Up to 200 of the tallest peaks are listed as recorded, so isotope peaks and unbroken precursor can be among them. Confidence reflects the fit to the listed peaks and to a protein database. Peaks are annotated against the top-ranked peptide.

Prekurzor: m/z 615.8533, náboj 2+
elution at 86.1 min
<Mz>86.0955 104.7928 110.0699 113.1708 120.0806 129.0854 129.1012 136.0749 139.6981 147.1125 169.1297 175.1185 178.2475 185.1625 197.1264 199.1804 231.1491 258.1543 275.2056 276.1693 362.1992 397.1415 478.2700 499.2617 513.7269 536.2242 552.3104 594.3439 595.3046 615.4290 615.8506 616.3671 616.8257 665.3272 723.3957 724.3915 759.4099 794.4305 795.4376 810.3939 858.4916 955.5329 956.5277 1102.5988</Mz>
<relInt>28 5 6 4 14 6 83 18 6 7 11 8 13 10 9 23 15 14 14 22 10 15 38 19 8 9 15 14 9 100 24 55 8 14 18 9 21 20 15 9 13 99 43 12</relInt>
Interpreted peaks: [(147.1125, "y1"), (362.1992, "y3"), (499.2617, "y4"), (759.4099, "y6"), (955.5329, "y8"), (478.2700, "y8++"), (1102.5988, "y9"), (276.1693, "b2"), (129.1012, "y1-H2O"), (615.8506, "p++"), (197.1264, "internal PV"), (86.0955, "immonium L/I"), (110.0699, "immonium H"), (120.0806, "immonium F"), (956.5277, "y8 isotope")]
Match: KFPVFIHSQK (secure)
Theoretical neutral mass: 1229.6921 Da
Precursor mass error: -0.0 ppm
Intensity explained: 48%
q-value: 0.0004
Measured neutral mass: 1229.692 Da
Specificity: one end was not made by the enzyme
Stretches of unproven order: P3-V4, F5-I6, S8-Q9

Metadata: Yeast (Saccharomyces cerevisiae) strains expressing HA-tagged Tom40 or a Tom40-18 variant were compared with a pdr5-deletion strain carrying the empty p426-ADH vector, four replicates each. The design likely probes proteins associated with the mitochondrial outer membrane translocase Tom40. Experimental condition: organism: Saccharomyces cerevisiae. Peptides were produced with trypsin as the protease. The method of fragmentation was HCD.